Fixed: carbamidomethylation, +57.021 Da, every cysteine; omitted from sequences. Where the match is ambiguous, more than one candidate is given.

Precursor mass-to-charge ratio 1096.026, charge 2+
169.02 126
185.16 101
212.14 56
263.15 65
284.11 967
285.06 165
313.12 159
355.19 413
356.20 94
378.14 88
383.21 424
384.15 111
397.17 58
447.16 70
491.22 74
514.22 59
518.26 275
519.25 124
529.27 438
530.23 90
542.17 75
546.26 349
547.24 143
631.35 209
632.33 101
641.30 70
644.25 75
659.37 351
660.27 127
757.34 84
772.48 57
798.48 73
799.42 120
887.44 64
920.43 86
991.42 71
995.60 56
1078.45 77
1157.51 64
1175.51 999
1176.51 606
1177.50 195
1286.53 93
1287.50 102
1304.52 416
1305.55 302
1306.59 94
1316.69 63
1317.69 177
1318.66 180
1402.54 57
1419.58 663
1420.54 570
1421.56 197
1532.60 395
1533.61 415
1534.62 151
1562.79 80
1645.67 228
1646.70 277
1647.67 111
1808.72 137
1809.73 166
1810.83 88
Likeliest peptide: PADVYLIDEPSAYLDSEQR[Label:13C(6)15N(4)]
Confidence: secure
Runners-up: -
Mods: a heavy SILAC label on R19; Share of listed intensity explained: 80%; Taxon: Homo sapiens; Precursor neutral mass: 2190.037 Da; Stretches of unproven order: P1-A2, S16-E17
Labelled peaks:
169.02 126 b2
185.16 101 y1
212.14 56 ?
263.15 65 ?
284.11 967 b3
285.06 165 ?
313.12 159 y2
355.19 413 a4
356.20 94 ?
378.14 88 ?
383.21 424 b4
384.15 111 b4 M+1
397.17 58 ?
447.16 70 ?
491.22 74 ?
514.22 59 ?
518.26 275 a5
519.25 124 ?
529.27 438 y4
530.23 90 y4 M+1
542.17 75 ?
546.26 349 b5
547.24 143 b5 M+1
631.35 209 a6
632.33 101 ?
641.30 70 b6-H2O
644.25 75 y5
659.37 351 b6
660.27 127 b6 M+1
757.34 84 y6
772.48 57 b7
798.48 73 ?
799.42 120 ?
887.44 64 b8
920.43 86 y7
991.42 71 y8
995.60 56 ?
1078.45 77 y9
1157.51 64 y10-H2O
1175.51 999 y10
1176.51 606 y10 M+1
1177.50 195 ?
1286.53 93 y11-H2O
1287.50 102 y11-NH3
1304.52 416 y11
1305.55 302 y11 M+1
1306.59 94 ?
1316.69 63 ?
1317.69 177 ?
1318.66 180 ?
1402.54 57 y12-NH3
1419.58 663 y12
1420.54 570 y12 M+1
1421.56 197 ?
1532.60 395 y13
1533.61 415 y13 M+1
1534.62 151 ?
1562.79 80 ?
1645.67 228 y14
1646.70 277 y14 M+1
1647.67 111 ?
1808.72 137 y15
1809.73 166 y15 M+1
1810.83 88 ?

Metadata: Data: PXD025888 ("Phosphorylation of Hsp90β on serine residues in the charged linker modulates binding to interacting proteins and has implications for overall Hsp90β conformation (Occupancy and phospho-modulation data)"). The biological material was derived from Homo sapiens. MS/MS acquired on Orbitrap Fusion. Fragments were measured at unit resolution, so match them within 0.5 m/z.